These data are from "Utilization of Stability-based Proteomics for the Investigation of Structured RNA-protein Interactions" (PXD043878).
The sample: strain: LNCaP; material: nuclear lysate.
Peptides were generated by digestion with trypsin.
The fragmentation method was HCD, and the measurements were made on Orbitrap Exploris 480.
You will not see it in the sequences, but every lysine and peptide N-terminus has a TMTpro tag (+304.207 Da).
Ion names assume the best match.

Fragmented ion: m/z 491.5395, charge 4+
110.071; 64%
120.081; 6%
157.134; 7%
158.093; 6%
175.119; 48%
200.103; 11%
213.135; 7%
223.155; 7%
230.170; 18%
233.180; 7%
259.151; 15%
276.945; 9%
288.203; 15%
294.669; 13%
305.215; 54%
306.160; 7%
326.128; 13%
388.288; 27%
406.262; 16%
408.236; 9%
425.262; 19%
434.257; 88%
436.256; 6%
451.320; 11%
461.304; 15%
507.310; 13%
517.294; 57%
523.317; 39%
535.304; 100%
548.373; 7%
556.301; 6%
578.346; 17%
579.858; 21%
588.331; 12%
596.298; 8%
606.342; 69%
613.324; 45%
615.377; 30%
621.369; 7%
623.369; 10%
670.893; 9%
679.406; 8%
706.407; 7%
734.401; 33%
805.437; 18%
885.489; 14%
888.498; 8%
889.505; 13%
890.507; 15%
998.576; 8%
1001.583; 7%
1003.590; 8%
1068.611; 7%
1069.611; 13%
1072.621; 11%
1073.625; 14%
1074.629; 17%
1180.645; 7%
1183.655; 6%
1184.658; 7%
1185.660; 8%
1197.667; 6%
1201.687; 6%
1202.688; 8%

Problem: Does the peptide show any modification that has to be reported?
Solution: No, none to report.

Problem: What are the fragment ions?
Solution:
y1 +R	175.119
y2 +I	288.203
y3 +H	425.262
y3(2+)	213.135
y4 +M	556.301
y5 +G	613.324
y6(2+) +K	523.317
y7(2+) +I	579.858
y8(2+) +A	615.377
y9(2+) +Q	679.406
b1 +E	434.257
b2 +T	535.304
b3 +A	606.342
b4 +Q	734.401
b5 +A	805.437
y1-17	158.093
y3-17	408.236
y5-17	596.298
y9-17(2+)	670.893
y10-17(2+)	706.407
b2-18	517.294
b3-18	588.331
a1	406.262
a2	507.310
a3	578.346
int(AQ)	200.103
int(GMH)	326.128
int(KGM)	621.369
H immonium	110.071
cleaved tag	305.215

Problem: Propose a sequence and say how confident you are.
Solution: ETAQAIKGMHIR, probability 0.99

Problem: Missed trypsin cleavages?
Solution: The sequence shows 1: after K7.

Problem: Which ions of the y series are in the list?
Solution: y1, y2, y3, y4, y5, y6, y7, y8 and y9.